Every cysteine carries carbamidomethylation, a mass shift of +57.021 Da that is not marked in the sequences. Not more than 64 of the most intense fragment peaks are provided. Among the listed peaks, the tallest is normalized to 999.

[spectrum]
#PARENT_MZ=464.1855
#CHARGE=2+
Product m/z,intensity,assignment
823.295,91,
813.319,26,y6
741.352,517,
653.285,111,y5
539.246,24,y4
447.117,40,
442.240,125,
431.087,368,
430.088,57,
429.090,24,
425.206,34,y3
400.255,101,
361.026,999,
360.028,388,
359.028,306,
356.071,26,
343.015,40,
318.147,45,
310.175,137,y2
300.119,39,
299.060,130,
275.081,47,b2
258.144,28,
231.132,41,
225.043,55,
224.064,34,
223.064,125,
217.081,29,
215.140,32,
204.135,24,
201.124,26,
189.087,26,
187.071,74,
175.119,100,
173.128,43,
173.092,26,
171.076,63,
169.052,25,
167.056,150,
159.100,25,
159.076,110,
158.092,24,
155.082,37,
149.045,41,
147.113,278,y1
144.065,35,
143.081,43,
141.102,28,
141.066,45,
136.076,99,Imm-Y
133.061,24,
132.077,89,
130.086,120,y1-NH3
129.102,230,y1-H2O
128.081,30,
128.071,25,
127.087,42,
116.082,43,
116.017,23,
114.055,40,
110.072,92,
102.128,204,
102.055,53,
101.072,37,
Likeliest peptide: NCNNDYK 90%
Mods: only the fixed ones
Elemental formula: C36H54N12O15S
Monoisotopic mass: 926.3552 Da
Precursor mass error: +1.3 ppm
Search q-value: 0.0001
Protein's organism: Danio rerio
Measured neutral mass: 926.356 Da

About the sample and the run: Sampled organism(s): Danio rerio. Experimental condition: material: larval heads. Enzyme: trypsin. Tandem mass spectra were obtained on Q Exactive. Fragment m/z values are singly charged equivalents where a charge could be assigned, and as recorded otherwise.